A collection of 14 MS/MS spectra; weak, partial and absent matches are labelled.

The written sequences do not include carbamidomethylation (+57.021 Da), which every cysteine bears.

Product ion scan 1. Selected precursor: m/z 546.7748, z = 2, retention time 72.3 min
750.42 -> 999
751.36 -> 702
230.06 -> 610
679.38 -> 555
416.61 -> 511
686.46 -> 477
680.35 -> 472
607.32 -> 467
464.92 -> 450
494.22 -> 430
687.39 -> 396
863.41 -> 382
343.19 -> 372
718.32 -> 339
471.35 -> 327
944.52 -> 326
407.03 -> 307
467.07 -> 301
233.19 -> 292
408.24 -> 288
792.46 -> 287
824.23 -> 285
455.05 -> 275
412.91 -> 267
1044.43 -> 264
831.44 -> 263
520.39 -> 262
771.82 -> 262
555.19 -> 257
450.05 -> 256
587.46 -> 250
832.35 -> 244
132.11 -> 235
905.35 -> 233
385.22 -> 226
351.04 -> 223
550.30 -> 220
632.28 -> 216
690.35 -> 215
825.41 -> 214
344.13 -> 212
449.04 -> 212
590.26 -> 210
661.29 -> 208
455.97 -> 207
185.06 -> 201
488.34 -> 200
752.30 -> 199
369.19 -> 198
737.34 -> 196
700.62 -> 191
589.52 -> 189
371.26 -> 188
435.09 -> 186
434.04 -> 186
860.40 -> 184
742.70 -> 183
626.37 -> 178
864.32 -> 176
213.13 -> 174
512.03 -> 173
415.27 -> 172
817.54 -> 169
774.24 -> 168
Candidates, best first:
#1 LDSSPSVSSTL	70%
Peak identities:
* 132.11 = y(1)+
* 233.19 = y(2)+
* 407.03 = y(4)+
* 690.35 = y(7)+
* 587.46 = b(6)+
* 686.46 = b(7)+
* 860.40 = b(9)+
* 488.34 = y(5)-H2O+
* 385.22 = b(4)-H2O+

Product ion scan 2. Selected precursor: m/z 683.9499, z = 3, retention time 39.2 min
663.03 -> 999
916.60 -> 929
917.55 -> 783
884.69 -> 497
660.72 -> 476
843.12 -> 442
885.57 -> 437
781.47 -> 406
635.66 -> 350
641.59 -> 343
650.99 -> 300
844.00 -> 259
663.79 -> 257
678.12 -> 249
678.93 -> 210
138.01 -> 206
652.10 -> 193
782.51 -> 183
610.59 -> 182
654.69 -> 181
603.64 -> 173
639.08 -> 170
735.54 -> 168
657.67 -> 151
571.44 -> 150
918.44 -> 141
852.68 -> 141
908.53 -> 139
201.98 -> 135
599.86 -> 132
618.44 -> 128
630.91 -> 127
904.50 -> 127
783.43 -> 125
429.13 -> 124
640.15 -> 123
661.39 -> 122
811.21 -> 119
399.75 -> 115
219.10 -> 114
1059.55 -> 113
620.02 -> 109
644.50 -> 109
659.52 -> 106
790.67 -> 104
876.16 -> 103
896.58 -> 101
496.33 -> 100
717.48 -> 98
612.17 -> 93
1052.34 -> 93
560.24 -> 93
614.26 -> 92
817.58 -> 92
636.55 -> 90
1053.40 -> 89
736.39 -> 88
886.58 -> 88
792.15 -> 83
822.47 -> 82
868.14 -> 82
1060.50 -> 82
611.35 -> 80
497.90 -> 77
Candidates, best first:
#1 AMM(+31.99)SQSGHEYDPINYM(+15.99)K	45%
#2 AM(+31.99)MSQSGHEYDPINYM(+15.99)K	40%
Positional isomers that this scan does not fully resolve.
Peak identities for the leading candidate:
* 571.44 = y(4)+
* 781.47 = y(6)+
* 896.58 = y(7)+
* 1059.55 = y(8)+
* 663.03 = y(10)++
* 735.54 = y(12)++
* 843.12 = y(14)++
* 660.72 = y(16)+++
* 496.33 = b(9)++
* 635.66 = b(11)++
* 678.12 = precursor-H2O+++
* 782.51 = y(6)+ isotope
* 1060.50 = y(8)+ isotope

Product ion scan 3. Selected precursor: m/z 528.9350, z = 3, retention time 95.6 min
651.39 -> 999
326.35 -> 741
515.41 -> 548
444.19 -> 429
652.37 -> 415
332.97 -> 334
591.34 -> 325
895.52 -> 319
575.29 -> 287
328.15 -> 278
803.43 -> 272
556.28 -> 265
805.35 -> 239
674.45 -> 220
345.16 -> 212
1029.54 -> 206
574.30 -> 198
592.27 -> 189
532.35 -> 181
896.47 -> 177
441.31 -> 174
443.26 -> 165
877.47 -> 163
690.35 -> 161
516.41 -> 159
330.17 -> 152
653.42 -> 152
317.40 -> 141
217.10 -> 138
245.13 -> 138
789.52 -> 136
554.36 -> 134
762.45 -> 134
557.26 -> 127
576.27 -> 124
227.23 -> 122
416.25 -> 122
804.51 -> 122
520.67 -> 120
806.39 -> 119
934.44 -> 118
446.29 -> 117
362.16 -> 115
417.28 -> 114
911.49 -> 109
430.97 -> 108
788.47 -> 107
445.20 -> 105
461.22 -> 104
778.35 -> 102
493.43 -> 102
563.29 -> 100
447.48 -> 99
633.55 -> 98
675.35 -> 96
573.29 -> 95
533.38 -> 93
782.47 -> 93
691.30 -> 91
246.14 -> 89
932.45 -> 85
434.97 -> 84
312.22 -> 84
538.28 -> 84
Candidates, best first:
#1 TENVFVDEPLIHAT	99%
Peak identities:
* 328.15 = y(3)+
* 441.31 = y(4)+
* 554.36 = y(5)+
* 651.39 = y(6)+
* 326.35 = y(6)++
* 895.52 = y(8)+
* 345.16 = b(3)+
* 444.19 = b(4)+
* 591.34 = b(5)+
* 690.35 = b(6)+
* 805.35 = b(7)+
* 934.44 = b(8)+
* 574.30 = b(5)-NH3+
* 416.25 = a(4)+
* 563.29 = a(5)+
* 445.20 = b(4)+ isotope
* 652.37 = y(6)+ isotope
* 691.30 = b(6)+ isotope
* 806.39 = b(7)+ isotope
* 896.47 = y(8)+ isotope

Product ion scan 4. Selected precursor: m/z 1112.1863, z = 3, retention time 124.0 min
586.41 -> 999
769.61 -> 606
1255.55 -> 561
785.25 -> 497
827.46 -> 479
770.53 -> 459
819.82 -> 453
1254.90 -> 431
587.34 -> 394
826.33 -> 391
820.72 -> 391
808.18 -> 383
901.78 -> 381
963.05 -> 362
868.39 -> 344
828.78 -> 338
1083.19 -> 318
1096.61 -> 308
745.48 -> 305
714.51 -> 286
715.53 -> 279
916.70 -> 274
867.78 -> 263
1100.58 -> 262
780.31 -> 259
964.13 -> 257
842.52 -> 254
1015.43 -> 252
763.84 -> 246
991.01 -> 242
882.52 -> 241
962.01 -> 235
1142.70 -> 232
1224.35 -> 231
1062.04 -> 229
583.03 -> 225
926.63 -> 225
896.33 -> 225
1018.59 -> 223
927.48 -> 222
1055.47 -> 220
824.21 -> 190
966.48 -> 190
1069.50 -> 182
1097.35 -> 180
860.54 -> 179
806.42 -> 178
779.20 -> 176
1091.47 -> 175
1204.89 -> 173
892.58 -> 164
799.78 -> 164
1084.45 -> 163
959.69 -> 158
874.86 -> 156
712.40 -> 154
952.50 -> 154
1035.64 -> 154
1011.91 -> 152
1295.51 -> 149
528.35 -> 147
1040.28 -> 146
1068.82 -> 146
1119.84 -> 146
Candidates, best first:
#1 QDDSGSSSEESDSDGEAPAAVTSAQVIKPPLIF	60%
Peak identities:
* 586.41 = y(5)+
* 714.51 = y(6)+
* 827.46 = y(7)+
* 826.33 = y(16)++
* 1224.35 = b(12)+
* 842.52 = b(17)++
* 962.01 = b(20)++
* 1062.04 = b(22)++
* 1254.90 = b(26)++
* 1091.47 = b(11)-H2O+
* 1096.61 = b(23)-H2O++
* 587.34 = y(5)+ isotope

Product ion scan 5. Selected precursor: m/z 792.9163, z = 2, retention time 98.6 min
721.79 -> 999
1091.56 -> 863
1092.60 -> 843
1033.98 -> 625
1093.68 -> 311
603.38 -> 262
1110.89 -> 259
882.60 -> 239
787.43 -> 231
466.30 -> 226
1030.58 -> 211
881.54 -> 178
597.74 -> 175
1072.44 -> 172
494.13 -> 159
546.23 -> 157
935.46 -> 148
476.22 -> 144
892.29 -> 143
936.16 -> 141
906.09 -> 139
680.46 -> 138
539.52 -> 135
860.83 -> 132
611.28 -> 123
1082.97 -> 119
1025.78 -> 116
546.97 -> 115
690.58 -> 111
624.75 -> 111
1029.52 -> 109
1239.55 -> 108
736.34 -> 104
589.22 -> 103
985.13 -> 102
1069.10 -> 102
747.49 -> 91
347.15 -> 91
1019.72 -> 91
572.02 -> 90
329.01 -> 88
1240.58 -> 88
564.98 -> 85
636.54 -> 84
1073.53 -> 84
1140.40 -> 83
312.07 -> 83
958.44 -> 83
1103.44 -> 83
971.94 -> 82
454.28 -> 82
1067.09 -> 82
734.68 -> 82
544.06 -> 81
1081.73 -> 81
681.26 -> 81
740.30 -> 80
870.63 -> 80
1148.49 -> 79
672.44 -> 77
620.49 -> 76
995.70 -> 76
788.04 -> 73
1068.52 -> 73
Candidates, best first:
#1 TSSAFPIGSSGFSLVK	60%
Peak identities:
* 881.54 = y(9)+
* 1091.56 = y(11)+
* 347.15 = b(4)+
* 494.13 = b(5)+
* 935.46 = b(10)+
* 329.01 = b(4)-H2O+
* 476.22 = b(5)-H2O+
* 466.30 = a(5)+

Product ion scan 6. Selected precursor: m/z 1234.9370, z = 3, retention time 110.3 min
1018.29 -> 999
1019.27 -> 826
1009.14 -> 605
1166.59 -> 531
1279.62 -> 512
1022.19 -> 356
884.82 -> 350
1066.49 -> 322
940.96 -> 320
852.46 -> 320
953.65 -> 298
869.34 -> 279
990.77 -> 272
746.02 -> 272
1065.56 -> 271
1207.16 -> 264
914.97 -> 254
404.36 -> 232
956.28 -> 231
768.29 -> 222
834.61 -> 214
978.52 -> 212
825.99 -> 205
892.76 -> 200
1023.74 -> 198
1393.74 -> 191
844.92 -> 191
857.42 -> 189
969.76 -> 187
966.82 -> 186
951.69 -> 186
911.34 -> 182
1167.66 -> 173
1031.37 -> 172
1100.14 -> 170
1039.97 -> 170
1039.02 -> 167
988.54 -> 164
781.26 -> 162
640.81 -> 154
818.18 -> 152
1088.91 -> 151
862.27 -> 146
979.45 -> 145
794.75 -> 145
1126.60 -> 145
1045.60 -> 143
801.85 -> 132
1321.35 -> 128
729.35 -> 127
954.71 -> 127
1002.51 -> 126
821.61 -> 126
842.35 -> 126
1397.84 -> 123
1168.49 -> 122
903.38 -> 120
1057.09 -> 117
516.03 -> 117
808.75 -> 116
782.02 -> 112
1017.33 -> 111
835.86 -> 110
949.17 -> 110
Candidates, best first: none found

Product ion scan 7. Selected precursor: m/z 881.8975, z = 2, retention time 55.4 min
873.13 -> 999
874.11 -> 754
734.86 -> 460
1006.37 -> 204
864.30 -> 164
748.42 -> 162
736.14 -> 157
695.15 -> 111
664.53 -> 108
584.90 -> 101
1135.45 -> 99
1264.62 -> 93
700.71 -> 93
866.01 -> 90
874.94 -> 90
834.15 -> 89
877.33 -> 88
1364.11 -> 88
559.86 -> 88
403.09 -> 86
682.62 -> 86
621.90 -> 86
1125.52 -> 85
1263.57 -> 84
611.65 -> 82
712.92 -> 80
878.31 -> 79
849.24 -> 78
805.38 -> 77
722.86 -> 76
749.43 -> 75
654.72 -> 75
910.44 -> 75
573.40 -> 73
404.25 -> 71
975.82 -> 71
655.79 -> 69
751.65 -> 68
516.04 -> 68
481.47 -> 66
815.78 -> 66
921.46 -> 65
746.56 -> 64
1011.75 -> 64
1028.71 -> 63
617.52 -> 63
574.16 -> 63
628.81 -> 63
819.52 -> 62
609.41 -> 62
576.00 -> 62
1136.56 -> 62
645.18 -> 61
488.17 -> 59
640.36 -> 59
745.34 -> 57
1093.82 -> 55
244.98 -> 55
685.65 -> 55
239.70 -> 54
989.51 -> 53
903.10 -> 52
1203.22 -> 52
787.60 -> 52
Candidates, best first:
#1 QQLEEEEENFSRPQ	80%
Peak identities:
* 748.42 = y(6)+
* 877.33 = y(7)+
* 1006.37 = y(8)+
* 1135.45 = y(9)+
* 1264.62 = y(10)+
* 873.13 = precursor-H2O++
* 749.43 = y(6)+ isotope
* 1136.56 = y(9)+ isotope

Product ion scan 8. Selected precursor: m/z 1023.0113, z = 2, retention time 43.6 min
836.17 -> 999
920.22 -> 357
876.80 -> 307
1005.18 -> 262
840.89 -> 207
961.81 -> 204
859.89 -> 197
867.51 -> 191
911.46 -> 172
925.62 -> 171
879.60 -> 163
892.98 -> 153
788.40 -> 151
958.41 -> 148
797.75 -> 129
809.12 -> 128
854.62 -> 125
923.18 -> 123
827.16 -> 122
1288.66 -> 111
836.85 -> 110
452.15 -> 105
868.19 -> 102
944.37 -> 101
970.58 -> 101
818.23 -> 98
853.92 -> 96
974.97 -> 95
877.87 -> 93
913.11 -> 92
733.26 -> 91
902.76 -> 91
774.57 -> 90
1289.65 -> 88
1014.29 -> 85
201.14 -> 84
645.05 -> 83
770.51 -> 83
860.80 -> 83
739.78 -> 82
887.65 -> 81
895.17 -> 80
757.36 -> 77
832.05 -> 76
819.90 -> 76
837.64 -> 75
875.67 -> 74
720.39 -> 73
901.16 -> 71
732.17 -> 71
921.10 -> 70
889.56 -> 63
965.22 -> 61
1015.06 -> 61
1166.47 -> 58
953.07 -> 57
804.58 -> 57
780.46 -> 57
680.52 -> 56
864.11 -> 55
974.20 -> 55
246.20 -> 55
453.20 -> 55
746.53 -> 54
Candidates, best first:
#1 TVSSPPTSPRPGSAATVSASTS	85%
Peak identities:
* 452.15 = y(5)+
* 1288.66 = y(14)+
* 645.05 = y(14)++
* 836.17 = y(18)++
* 879.60 = y(19)++
* 923.18 = y(20)++
* 201.14 = b(2)+
* 757.36 = b(8)+
* 854.62 = b(9)+
* 876.80 = b(19)++
* 920.22 = b(20)++
* 970.58 = b(21)++
* 1014.29 = precursor-H2O++
* 1289.65 = y(14)+ isotope

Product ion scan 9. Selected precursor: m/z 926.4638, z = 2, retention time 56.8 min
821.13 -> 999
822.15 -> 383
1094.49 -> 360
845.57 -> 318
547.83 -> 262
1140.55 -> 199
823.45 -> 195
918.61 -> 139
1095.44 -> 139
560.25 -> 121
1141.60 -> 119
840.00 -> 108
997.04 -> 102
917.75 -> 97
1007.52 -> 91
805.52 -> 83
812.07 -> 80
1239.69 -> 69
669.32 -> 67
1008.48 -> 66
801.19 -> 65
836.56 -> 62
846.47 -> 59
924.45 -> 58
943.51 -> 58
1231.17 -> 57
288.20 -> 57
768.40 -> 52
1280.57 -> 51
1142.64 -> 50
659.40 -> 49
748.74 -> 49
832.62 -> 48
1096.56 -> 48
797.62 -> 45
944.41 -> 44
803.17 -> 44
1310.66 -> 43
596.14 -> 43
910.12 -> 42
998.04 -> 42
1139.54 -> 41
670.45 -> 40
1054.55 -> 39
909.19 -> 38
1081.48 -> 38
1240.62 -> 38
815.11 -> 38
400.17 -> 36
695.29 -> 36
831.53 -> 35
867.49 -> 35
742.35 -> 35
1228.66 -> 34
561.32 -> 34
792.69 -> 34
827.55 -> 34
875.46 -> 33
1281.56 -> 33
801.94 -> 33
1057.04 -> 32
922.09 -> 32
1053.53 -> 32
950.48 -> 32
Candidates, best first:
#1 LENANAVSEGVVHEDLR	90%
Peak identities:
* 288.20 = y(2)+
* 669.32 = y(5)+
* 768.40 = y(6)+
* 867.49 = y(7)+
* 924.45 = y(8)+
* 1053.53 = y(9)+
* 1140.55 = y(10)+
* 1239.69 = y(11)+
* 1310.66 = y(12)+
* 805.52 = y(15)++
* 596.14 = b(6)-NH3+
* 695.29 = b(7)-NH3+
* 400.17 = a(4)+
* 917.75 = precursor-H2O++
* 1141.60 = y(10)+ isotope
* 1240.62 = y(11)+ isotope

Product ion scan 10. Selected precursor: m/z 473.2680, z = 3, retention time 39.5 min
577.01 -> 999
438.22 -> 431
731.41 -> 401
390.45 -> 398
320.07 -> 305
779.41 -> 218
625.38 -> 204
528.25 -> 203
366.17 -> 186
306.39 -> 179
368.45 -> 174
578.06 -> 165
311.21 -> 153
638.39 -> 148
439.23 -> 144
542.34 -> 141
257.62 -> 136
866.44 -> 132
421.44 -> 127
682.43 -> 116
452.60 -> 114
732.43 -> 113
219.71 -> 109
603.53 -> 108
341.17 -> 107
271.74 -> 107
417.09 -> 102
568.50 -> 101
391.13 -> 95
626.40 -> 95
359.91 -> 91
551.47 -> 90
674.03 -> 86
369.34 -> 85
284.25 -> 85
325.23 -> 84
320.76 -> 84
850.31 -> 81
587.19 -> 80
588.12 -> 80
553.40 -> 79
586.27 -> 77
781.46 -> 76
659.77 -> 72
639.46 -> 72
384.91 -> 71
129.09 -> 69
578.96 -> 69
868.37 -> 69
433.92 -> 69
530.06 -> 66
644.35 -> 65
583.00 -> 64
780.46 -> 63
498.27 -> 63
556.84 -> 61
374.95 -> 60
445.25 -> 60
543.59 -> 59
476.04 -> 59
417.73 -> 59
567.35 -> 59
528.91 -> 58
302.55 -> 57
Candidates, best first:
#1 LKN(+0.98)PNAPMLPPPK	40%
#2 LKNPN(+0.98)APMLPPPK	30%
#3 LKNPNAPMLPPPK as its M+1 isotope	20%
Peak identities for the leading candidate:
* 341.17 = y(3)+
* 438.22 = y(4)+
* 219.71 = y(4)++
* 551.47 = y(5)+
* 682.43 = y(6)+
* 779.41 = y(7)+
* 390.45 = y(7)++
* 850.31 = y(8)+
* 320.07 = b(6)++
* 129.09 = y(1)-H2O+
* 311.21 = b(6)-H2O++
* 439.23 = y(4)+ isotope
* 780.46 = y(7)+ isotope

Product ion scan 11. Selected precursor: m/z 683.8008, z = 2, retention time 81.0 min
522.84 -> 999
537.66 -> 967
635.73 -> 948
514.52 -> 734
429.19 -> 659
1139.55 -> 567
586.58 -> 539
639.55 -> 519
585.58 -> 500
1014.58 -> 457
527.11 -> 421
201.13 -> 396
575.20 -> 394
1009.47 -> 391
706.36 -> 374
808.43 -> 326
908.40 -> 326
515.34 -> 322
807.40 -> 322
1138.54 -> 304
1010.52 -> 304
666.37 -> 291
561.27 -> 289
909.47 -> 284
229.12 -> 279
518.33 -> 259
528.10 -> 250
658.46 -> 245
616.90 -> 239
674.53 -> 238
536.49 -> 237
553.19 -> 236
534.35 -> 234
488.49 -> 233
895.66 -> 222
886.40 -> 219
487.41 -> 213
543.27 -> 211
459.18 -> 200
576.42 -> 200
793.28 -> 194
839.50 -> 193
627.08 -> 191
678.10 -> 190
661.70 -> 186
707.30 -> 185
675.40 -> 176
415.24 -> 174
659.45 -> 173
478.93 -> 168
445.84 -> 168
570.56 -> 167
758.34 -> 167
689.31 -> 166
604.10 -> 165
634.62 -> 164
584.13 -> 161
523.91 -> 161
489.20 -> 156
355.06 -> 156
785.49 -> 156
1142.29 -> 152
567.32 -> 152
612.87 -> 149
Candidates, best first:
#1 DIETTTMSNFHA	99%
Peak identities:
* 575.20 = y(5)+
* 706.36 = y(6)+
* 807.40 = y(7)+
* 908.40 = y(8)+
* 1009.47 = y(9)+
* 1138.54 = y(10)+
* 229.12 = b(2)+
* 459.18 = b(4)+
* 639.55 = b(11)++
* 689.31 = y(6)-NH3+
* 201.13 = a(2)+
* 707.30 = y(6)+ isotope
* 1010.52 = y(9)+ isotope

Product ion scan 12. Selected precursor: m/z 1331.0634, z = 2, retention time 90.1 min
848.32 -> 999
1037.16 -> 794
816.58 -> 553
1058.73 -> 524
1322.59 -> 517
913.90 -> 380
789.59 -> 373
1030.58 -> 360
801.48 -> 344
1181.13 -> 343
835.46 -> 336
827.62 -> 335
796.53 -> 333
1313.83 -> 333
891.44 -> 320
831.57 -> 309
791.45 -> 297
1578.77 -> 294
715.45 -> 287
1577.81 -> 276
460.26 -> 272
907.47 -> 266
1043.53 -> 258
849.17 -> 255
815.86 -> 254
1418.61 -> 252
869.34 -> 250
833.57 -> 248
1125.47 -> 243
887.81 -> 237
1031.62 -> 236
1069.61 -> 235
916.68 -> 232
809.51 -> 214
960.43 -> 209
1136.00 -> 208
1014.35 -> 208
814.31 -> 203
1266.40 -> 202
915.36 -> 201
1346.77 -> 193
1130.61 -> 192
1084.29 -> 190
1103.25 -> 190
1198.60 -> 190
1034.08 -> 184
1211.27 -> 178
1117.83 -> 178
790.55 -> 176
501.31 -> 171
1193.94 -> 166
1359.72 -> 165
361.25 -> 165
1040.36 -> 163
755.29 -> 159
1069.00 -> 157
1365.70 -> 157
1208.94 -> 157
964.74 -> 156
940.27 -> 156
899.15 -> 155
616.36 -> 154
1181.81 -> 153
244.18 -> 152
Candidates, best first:
#1 EN(+0.98)GASESGDPLDEDDVDTVVDEQPK	90%
Peak identities:
* 244.18 = y(2)+
* 501.31 = y(4)+
* 616.36 = y(5)+
* 715.45 = y(6)+
* 1030.58 = y(9)+
* 1359.72 = y(12)+
* 907.47 = y(16)++
* 1037.16 = y(19)++
* 460.26 = b(5)+
* 848.32 = b(9)+
* 796.53 = y(7)-H2O+
* 849.17 = b(9)+ isotope
* 1031.62 = y(9)+ isotope

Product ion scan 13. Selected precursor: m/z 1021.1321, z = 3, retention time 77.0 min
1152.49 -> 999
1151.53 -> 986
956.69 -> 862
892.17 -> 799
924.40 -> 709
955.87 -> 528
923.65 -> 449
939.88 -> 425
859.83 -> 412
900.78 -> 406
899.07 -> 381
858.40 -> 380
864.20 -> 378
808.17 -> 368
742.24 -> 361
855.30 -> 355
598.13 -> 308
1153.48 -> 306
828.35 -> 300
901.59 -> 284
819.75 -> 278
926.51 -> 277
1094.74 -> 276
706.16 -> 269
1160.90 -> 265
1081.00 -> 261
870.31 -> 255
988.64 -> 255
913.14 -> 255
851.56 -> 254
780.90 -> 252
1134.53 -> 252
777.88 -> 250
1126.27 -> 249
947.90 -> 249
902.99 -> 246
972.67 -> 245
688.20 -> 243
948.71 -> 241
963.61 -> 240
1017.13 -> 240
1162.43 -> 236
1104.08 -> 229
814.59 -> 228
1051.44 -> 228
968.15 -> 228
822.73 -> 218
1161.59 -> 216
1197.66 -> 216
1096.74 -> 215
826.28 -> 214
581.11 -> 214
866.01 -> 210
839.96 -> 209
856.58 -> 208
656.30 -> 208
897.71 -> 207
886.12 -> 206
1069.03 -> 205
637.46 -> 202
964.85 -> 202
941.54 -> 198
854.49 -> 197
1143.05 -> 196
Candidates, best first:
#1 VM(+15.99)SNLVEHNGVLESEAGQPQALGSSGTCSS	55%
Peak identities:
* 598.13 = y(6)+
* 742.24 = y(8)+
* 855.30 = y(9)+
* 1151.53 = y(12)+
* 828.35 = b(15)++
* 892.17 = b(17)++
* 955.87 = b(18)++
* 1104.08 = b(21)++
* 1160.90 = b(22)++
* 1134.53 = y(12)-NH3+
* 926.51 = b(8)+ or y(10)+

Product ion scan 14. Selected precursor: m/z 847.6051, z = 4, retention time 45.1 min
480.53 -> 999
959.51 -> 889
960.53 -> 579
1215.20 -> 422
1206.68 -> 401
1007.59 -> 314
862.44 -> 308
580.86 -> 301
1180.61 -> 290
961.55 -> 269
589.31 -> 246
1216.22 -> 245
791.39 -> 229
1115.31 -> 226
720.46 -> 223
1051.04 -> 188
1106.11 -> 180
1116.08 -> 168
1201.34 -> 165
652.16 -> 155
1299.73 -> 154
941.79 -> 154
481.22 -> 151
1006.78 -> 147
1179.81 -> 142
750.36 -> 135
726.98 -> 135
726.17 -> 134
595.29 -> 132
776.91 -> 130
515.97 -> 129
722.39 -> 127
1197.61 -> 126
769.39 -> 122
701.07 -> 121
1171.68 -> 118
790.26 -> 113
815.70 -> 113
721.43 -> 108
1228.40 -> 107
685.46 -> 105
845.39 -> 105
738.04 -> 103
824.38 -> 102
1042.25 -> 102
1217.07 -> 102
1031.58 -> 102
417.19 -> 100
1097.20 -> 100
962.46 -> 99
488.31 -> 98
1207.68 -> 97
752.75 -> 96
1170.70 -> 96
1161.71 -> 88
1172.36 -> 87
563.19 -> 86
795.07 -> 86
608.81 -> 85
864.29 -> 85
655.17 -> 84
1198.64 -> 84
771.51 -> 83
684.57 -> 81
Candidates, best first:
#1 AEKPM(+15.99)DNSESSEESSDSADSEEAPAAMTAAQAK	90%
Peak identities:
* 417.19 = y(4)+
* 488.31 = y(5)+
* 589.31 = y(6)+
* 720.46 = y(7)+
* 791.39 = y(8)+
* 862.44 = y(9)+
* 959.51 = y(10)+
* 480.53 = y(10)++
* 515.97 = y(11)++
* 769.39 = b(14)++
* 1006.78 = b(19)++
* 1215.20 = b(23)++
* 845.39 = y(9)-NH3+
* 721.43 = y(7)+ isotope
* 960.53 = y(10)+ isotope

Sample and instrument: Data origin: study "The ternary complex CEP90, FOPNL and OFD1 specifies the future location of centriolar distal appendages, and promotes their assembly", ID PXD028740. Source species: Homo sapiens. The sample: strain: HEK293 Flp-In T-REx; material: centrosome-nucleus complexes; extract: streptavidin pull-down (BioID). Protein digestion was performed with trypsin. Run on Orbitrap Fusion, fragmented with CID. MS2 resolution: low (0.5 m/z tolerance).